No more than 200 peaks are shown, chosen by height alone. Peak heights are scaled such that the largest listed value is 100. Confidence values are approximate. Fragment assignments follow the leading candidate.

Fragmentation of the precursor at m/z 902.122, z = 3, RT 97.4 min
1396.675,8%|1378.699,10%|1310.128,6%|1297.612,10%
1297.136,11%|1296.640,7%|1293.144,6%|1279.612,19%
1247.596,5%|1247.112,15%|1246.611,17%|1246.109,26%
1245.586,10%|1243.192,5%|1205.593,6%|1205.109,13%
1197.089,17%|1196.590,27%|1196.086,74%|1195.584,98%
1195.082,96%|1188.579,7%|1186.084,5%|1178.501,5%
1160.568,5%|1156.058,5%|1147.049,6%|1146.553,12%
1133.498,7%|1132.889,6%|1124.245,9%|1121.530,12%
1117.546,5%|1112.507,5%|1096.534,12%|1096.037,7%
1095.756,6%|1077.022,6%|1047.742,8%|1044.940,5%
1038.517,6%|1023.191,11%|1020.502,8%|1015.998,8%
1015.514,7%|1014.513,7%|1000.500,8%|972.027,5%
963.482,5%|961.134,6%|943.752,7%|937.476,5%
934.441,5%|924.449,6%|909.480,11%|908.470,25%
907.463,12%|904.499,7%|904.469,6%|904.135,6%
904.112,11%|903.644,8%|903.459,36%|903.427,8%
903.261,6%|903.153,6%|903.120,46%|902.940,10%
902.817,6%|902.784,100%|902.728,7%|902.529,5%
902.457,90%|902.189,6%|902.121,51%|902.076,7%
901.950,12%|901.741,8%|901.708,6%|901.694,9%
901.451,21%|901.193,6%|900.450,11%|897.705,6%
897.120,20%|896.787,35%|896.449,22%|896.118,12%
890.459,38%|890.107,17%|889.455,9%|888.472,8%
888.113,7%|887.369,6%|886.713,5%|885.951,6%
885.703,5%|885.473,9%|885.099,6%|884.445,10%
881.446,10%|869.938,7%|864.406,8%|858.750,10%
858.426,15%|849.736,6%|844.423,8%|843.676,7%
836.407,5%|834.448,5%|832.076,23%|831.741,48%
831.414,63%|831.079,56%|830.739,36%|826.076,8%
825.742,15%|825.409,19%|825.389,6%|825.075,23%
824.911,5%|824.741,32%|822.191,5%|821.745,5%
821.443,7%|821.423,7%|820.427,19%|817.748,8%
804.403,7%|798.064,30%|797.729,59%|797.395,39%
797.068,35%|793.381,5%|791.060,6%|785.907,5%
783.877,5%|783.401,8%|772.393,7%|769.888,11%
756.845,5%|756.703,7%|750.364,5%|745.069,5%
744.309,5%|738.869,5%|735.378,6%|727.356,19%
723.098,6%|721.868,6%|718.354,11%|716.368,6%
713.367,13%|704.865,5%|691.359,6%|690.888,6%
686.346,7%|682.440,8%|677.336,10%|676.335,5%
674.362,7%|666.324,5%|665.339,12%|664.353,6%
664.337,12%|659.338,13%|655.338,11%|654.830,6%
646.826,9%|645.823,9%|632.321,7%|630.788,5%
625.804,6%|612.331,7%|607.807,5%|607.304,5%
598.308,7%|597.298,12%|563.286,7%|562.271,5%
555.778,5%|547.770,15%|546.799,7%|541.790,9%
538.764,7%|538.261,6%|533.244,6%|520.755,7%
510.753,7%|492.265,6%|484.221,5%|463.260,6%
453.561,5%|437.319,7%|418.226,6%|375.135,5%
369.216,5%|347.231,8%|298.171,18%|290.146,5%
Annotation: none made
Putative peptide: unknown

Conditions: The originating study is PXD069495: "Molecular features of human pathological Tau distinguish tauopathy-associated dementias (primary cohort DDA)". Species sampled: Homo sapiens. The sample: material: cerebral cortex; clinical group: chronic traumatic encephalopathy; extract: sarkosyl-insoluble fraction. The sample was digested using trypsin. Recorded on timsTOF Pro.